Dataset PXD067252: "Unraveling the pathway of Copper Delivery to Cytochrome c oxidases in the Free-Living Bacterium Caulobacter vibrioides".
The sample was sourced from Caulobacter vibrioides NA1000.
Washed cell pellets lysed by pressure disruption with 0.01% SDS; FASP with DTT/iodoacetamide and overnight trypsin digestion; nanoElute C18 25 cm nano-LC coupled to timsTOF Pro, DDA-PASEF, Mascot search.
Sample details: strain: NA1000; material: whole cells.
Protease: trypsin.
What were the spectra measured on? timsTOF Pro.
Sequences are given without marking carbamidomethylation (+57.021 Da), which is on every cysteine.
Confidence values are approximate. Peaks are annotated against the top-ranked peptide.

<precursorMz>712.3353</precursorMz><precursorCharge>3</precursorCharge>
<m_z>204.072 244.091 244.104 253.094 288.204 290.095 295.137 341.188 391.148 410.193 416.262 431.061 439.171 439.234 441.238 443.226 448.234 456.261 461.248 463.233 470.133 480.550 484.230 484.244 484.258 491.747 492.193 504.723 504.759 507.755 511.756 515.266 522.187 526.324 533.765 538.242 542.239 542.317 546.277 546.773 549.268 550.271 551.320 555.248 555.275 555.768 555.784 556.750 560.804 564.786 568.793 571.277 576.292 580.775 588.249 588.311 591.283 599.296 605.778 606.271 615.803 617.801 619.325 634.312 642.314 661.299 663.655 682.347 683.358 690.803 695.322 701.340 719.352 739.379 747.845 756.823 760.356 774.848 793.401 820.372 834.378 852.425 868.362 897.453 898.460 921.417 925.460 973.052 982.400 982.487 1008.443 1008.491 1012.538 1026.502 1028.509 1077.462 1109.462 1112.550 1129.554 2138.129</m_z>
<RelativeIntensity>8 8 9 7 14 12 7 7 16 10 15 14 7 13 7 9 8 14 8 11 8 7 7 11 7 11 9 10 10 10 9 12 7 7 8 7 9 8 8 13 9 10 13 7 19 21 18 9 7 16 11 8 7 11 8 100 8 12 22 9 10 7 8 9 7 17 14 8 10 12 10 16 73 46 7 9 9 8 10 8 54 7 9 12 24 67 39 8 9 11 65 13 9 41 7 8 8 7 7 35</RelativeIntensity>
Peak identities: y2 at 288.204, y3 at 416.262, y5 at 588.311, y6 at 719.352, y7 at 834.378, y8 at 921.417, y9 at 1008.443, y9++ at 504.723, y10++ at 555.248, y11++ at 605.778, b3 at 341.188, b5 at 551.320, b7 at 739.379, b8 at 925.460, b8++ at 463.233, b9 at 1026.502, y4-NH3 at 456.261, y5-NH3 at 571.277, b9-H2O at 1008.491, b9-H2O++ at 504.759, b10-H2O++ at 555.275, b10-NH3++ at 555.768, b12-H2O++ at 642.314, int. TSSD at 391.148
Call: KPDPLMGWTTSSDMN(deam)GQIR
Confidence in the match: high
Also possible: none in contention
Modified residues: deamidation on N15; Molecular formula: C90H143N25O31S2; Monoisotopic mass: 2133.9823 Da; Intensity explained: 48%; Bond coverage: 12 of 18; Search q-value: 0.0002; Protein: Electron transport complex I subunit, NADH-ubiquinone oxidoreductase (CCNA_01453, A0A0H3C847); Observed mass: 2133.984 Da